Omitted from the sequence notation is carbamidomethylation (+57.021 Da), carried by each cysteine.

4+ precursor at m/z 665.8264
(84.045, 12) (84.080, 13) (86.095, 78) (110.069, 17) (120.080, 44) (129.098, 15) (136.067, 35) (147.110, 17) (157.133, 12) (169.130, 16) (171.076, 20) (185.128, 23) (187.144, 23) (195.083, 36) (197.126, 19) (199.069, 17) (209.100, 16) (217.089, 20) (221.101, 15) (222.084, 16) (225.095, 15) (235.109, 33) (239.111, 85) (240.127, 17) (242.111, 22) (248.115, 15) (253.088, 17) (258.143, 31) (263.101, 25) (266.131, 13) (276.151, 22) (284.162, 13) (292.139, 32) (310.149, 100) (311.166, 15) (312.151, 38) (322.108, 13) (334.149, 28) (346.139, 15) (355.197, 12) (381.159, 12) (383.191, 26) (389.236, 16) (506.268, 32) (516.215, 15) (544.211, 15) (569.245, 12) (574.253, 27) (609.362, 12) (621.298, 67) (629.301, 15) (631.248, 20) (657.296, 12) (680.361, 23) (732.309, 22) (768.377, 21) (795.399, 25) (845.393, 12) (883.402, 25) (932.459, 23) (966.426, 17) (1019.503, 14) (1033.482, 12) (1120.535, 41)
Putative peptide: THAPVDFDTALASTITSHDAGYIEK (confident, 99%)
Calculated mass: 2659.2766 Da; Observed mass: 2659.276 Da
Interpreted peaks: 84.045 (immonium E-H2O), 84.080 (immonium K-NH3), 86.095 (immonium L/I), 110.069 (immonium H), 120.080 (immonium F), 147.110 (y1), 157.133 (internal AL-CO), 169.130 (internal PV-CO), 185.128 (internal AL), 197.126 (internal PV), 209.100 (internal HA), 221.101 (b2-H2O), 225.095 (internal SH), 235.109 (internal DF-CO), 239.111 (b2), 253.088 (internal HD), 258.143 (y2-H2O), 263.101 (internal DF), 276.151 (y2), 292.139 (b3-H2O), 310.149 (b3), 312.151 (internal PVD), 383.191 (internal APVD), 389.236 (y3), 506.268 (b5), 574.253 (internal PVDFD), 621.298 (b6), 680.361 (y6), 768.377 (b7), 795.399 (y7), 883.402 (b8), 932.459 (y8), 966.426 (b9-H2O), 1019.503 (y9), 1120.535 (y10)

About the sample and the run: Digestion: trypsin.